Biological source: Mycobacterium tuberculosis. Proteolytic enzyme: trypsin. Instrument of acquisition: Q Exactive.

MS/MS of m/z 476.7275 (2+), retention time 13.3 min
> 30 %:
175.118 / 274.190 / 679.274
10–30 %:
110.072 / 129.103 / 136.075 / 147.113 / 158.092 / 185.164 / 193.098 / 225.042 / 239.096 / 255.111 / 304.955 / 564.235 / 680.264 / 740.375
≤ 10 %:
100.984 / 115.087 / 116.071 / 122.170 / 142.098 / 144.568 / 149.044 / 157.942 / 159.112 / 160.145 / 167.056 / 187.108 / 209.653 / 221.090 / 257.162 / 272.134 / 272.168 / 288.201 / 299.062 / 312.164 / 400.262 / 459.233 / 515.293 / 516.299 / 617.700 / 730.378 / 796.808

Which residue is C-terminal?
The residue is arginine (R).

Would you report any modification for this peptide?
No.

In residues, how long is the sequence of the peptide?
7 amino acid residues.

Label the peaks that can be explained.
  175.118 y1 +R
  274.190 y2 +V
  272.134 b2 +DR
  564.235 b4 +YE
  679.274 b5 +D
  158.092 y1-NH3
  257.162 y2-NH3
  255.111 b2-NH3
  136.075 immonium Y

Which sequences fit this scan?
DRYEDVR - confident, 98%